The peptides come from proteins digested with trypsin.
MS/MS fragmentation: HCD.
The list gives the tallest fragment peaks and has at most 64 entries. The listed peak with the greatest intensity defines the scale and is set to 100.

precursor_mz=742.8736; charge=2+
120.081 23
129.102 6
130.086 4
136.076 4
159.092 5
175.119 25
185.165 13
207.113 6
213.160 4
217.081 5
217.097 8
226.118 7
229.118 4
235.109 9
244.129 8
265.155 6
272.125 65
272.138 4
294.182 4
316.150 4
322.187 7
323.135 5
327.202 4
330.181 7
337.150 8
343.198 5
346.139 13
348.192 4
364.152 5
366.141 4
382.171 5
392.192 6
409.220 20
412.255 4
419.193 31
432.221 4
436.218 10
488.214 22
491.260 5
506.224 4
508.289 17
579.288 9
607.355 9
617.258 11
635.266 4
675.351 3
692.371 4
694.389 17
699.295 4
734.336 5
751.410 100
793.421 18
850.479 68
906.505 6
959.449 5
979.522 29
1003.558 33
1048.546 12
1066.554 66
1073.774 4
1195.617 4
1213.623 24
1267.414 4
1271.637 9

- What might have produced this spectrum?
  1. (+43.01)-DIFSEVGSVVSFR 99%

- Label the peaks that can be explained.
  120.081 is immonium F; 175.119 is y1; 207.113 is int. FS-CO; 217.081 is int. SE; 217.097 is int. FS-H2O; 229.118 is int. EV; 235.109 is int. FS; 244.129 is a2; 272.125 is b2; 316.150 is int. SEV; 322.187 is y2; 330.181 is int. IFS-H2O; 343.198 is int. VGSV; 346.139 is int. FSE-H2O; 348.192 is int. IFS; 364.152 is int. FSE; 392.192 is y3-NH3; 409.220 is y3; 419.193 is b3; 488.214 is b4-H2O; 491.260 is y4-NH3; 506.224 is b4; 508.289 is y4; 607.355 is y5; 617.258 is b5-H2O; 635.266 is b5; 694.389 is y6; 734.336 is b6; 751.410 is y7; 850.479 is y8; 959.449 is b9-H2O; 979.522 is y9; 1048.546 is y10-H2O; 1066.554 is y10; 1195.617 is y11-H2O; 1213.623 is y11

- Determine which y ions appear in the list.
  y1, y2, y3, y4, y5, y6, y7, y8, y9, y10 and y11.

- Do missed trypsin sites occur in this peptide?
  No.

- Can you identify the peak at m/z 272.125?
  m/z 272.125 is identified as b2, representing the first 2 residues (DI), charge 1+.